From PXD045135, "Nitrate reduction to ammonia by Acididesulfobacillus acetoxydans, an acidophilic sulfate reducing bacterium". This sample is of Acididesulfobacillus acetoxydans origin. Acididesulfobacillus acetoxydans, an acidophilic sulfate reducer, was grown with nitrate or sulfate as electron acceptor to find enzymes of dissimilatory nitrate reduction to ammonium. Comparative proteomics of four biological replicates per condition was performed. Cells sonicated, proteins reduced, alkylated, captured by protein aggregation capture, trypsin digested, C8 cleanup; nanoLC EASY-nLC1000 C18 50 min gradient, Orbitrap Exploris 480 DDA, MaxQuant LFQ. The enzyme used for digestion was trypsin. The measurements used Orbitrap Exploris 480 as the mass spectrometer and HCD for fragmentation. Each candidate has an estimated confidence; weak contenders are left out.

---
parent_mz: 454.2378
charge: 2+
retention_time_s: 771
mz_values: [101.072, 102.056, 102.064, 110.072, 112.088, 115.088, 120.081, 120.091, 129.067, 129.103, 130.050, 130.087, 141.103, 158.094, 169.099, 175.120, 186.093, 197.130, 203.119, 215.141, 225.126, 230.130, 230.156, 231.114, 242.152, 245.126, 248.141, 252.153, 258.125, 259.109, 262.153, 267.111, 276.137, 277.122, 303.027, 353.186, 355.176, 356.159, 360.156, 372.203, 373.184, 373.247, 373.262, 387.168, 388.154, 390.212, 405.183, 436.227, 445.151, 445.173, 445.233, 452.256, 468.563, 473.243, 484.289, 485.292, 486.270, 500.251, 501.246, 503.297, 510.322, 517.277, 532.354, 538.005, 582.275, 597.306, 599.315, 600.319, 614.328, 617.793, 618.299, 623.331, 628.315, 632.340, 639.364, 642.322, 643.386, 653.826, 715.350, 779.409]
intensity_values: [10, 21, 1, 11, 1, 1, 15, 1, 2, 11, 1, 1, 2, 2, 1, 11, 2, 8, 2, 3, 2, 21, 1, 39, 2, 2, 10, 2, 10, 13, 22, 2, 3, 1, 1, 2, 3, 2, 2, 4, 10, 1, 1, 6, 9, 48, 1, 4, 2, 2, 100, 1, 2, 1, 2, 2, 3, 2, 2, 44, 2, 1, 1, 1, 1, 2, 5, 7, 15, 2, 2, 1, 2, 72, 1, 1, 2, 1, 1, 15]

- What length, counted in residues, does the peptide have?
  7 residues in total.

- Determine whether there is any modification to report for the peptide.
  Modifications to report: none.

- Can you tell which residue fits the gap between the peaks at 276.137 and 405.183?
  The peaks are 129.046 apart, matching glutamate (E) with residue mass 129.043.

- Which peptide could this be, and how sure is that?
  * QFEIQSR, 99%

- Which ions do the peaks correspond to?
  175.120 = y1, 262.153 = y2, 390.212 = y3, 503.297 = y4, 252.153 = y4 2+, 632.340 = y5, 779.409 = y6, 276.137 = b2, 405.183 = b3, 158.094 = y1-NH3, 245.126 = y2-NH3, 372.203 = y3-H2O, 373.184 = y3-NH3, 486.270 = y4-NH3, 614.328 = y5-H2O, 258.125 = b2-H2O, 259.109 = b2-NH3, 387.168 = b3-H2O, 388.154 = b3-NH3, 500.251 = b4-H2O, 628.315 = b5-H2O, 715.350 = b6-H2O, 101.072 = a1, 248.141 = a2, 445.233 = precursor-H2O 2+, 242.152 = IQ internal, 277.122 = FE internal, 102.056 = imm E, 112.088 = imm R-NH3, 120.081 = imm F

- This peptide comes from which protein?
  Maebl (DEACI_1944, A0A8S0WQ07), residues 228 to 234.